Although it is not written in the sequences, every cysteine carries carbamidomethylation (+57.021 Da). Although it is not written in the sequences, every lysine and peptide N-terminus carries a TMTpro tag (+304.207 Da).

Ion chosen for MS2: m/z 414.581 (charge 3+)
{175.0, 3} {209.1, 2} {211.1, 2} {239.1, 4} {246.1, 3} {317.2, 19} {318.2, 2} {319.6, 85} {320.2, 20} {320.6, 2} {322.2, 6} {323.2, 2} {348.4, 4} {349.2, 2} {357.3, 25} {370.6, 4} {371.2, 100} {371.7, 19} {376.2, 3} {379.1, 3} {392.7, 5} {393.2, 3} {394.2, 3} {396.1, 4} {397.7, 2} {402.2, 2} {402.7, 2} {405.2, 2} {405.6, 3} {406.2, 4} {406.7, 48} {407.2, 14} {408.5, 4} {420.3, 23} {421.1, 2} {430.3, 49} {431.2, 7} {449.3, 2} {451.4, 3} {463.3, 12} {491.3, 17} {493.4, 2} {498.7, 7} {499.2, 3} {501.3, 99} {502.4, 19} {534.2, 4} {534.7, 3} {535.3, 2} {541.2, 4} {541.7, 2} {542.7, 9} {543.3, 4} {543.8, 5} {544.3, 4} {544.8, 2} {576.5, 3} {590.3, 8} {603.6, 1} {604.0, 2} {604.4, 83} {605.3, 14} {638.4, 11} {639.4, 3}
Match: DALHALAAR
How sure: almost certain
Chemical formula: C48[13C]7H93N15[15N]2O15
Calculated monoisotopic mass: 1240.7213 Da
Protein match: Glutamine-dependent NAD(+) synthetase (nadE, A0A291Q706)
Precursor neutral mass: 1240.721 Da
Residues whose order the peaks leave open: A8-R9
Fragment annotation:
mz,ion
246.1,y2 +AR
317.2,y3 +A
430.3,y4 +L
501.3,y5 +A
638.4,y6 +H
319.6,y6(2+)
420.3,b1 +D
491.3,b2 +A
604.4,b3 +L
371.2,b4(2+) +H
406.7,b5(2+) +A
463.3,a2 or b6(2+)
421.1,b1 isotope
431.2,y4 isotope
502.4,y5 isotope
605.3,b3 isotope
639.4,y6 isotope

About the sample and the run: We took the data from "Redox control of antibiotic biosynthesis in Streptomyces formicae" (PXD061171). The biological material was derived from Streptomyces formicae. Protein digestion was performed with trypsin. Instrument: Orbitrap Eclipse; fragmentation: CID. Fragments were measured at unit resolution, so match them within 0.5 m/z.